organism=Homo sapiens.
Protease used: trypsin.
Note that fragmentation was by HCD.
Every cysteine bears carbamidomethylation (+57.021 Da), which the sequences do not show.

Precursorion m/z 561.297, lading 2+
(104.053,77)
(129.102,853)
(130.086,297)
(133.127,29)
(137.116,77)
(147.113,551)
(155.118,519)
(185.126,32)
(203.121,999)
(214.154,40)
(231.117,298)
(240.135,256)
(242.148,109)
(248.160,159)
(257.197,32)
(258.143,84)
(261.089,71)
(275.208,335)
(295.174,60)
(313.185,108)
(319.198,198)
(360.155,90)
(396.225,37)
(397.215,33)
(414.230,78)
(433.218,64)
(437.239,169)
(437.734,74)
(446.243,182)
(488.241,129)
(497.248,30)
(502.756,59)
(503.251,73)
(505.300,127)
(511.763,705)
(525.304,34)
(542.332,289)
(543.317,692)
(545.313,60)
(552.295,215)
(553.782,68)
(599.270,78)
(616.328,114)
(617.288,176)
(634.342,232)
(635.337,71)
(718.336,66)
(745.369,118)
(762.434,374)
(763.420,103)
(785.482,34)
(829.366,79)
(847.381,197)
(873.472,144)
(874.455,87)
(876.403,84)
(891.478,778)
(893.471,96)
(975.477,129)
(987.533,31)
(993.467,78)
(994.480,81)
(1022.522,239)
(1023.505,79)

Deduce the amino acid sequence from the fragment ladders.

The uncharged mass of the precursor at m/z 561.297 (2+) is 1120.579 Da.

y series, read from the C-terminus, beginning at water plus a proton (19.018):
y1 147.113: +128.095 = K
y2 275.208: +128.095 = K
y4 505.300: +230.092 = a gap consistent with E + T, or M + V
y5 634.342: +129.042 = E
y6 762.434: +128.092 = K
y7 891.478: +129.044 = E
y8 1022.522: +131.044 = M
Spacing between the final y ion and MH+: 99.06 = V

From a start of one proton (1.007), the b ions read from the N-terminal end:
b2 231.117: +230.110 = a gap consistent with E + T, or M + V
b3 360.155: +129.038 = E
b5 617.288: +257.133 = a gap consistent with A + W, or E + K, or R + T
b6 718.336: +101.048 = T
b7 847.381: +129.045 = E
b8 975.477: +128.096 = K
Remainder from the last b ion to MH+ minus water: 128.10 = K

The match is the peptide VMEKETEKK. Its calculated mass is 1120.580 Da.

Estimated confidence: confident
Peaks accounted for: 147.113 [y1 +K] | 275.208 [y2 +K] | 505.300 [y4 +TE] | 634.342 [y5 +E] | 762.434 [y6 +K] | 891.478 [y7 +E] | 446.243 [y7++] | 1022.522 [y8 +M] | 511.763 [y8++] | 231.117 [b2 +VM] | 360.155 [b3 +E] | 617.288 [b5 +KE] | 718.336 [b6 +T] | 847.381 [b7 +E] | 975.477 [b8 +K] | 488.241 [b8++] | 129.102 [y1-H2O] | 130.086 [y1-NH3] | 257.197 [y2-H2O] | 616.328 [y5-H2O] | 873.472 [y7-H2O] | 874.455 [y7-NH3] | 437.239 [y7-H2O++] | 437.734 [y7-NH3++] | 502.756 [y8-H2O++] | 503.251 [y8-NH3++] | 829.366 [b7-H2O] | 203.121 [a2] | 552.295 [precursor-H2O++] | 240.135 [int. EK-H2O] | 258.143 [int. EK] | 261.089 [int. ME] | 104.053 [immonium M]